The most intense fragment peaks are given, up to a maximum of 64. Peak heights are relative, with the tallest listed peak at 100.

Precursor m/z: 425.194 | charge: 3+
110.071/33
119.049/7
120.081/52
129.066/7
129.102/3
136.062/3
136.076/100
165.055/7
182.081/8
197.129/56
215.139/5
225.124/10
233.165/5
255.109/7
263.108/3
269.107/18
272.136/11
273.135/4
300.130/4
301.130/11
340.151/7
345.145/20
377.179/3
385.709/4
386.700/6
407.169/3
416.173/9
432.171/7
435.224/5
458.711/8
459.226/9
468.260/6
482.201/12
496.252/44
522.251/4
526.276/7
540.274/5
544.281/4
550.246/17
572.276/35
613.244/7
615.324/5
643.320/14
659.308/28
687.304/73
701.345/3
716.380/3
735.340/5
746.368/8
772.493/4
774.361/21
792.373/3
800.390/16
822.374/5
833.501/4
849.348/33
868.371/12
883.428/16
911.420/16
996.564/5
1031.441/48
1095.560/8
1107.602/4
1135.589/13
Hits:
  ELDRFMHYY, probability 0.99
Monoisotopic mass: 1272.5597 Da; Explained intensity: 56%; Cleavages seen: 6 of 8; From protein: Ankyrin repeat and IBR domain-containing protein 1 (ANKIB1, Q9P2G1); Location: 594-602; Taxon: Homo sapiens; Precursor neutral mass: 1272.560 Da; Residues whose order the peaks leave open: E1-L2, R4-F5
Peak labels: immonium H 110.07; immonium F 120.08; immonium Y 136.08; y(1) 182.08; a(2) 215.14; b(2)-H2O 225.12; int. MH 269.11; int. DR 272.14; int. HY-CO 273.14; int. HY 301.13; b(3)-H2O 340.15; y(2) 345.15; int. FMH 416.17; int. MHY 432.17; y(6)²⁺ 458.71; y(3) 482.20; b(4)-H2O 496.25; int. DRFM 550.25; int. RFMH 572.28; y(4) 613.24; b(5)-H2O 643.32; b(6)-H2O 774.36; b(6) 792.37; b(7)-H2O 911.42; y(7) 1031.44

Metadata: Derived from Homo sapiens. The sample: material: primary tumor tissue (colon); clinical group: colorectal adenocarcinoma; extract: HLA class I peptides (W6/32 immunoprecipitation). The samples were not digested with a protease. Run on Orbitrap Ascend.